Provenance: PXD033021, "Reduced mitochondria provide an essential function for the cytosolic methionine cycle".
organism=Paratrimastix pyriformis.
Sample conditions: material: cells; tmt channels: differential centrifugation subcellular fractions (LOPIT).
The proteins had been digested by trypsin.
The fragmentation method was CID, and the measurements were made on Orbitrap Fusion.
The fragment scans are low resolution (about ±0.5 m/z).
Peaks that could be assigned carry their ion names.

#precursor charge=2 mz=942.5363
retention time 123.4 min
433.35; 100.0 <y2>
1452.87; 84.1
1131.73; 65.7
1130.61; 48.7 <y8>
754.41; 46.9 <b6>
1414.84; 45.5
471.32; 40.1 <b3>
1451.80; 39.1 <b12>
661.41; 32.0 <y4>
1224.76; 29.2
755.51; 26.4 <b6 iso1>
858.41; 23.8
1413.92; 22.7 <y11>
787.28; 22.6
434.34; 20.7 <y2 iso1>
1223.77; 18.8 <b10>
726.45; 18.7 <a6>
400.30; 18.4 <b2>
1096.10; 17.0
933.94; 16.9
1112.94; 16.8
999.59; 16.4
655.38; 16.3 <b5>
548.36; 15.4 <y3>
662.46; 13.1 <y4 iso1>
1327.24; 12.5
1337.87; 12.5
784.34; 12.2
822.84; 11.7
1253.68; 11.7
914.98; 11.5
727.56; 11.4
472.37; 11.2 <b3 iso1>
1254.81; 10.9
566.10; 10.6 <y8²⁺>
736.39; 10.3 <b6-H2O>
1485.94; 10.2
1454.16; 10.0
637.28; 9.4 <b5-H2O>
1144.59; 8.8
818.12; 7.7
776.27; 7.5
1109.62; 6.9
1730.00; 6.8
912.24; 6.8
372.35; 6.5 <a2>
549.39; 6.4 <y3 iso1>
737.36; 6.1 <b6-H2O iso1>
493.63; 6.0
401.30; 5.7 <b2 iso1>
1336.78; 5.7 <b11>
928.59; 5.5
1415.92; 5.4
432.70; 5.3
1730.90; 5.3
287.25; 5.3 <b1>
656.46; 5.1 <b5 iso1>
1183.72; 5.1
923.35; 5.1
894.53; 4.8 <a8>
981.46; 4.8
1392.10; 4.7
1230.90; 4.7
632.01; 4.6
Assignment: [TMT6plex]-GLAPSVPAWDLN[Deamidated]GK[TMT6plex]
Probability correct: 0.99
Competing matches: n/a
Modified residues: a TMT 6/10/11-plex tag on the N-terminus, deamidation on N12 and a TMT 6/10/11-plex tag on K14; Mass error: +1.2 ppm; Backbone bonds with an ion: 8 of 13; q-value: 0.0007; Order not fixed by the main ion series: P4-S5, P7-D10, G13-K14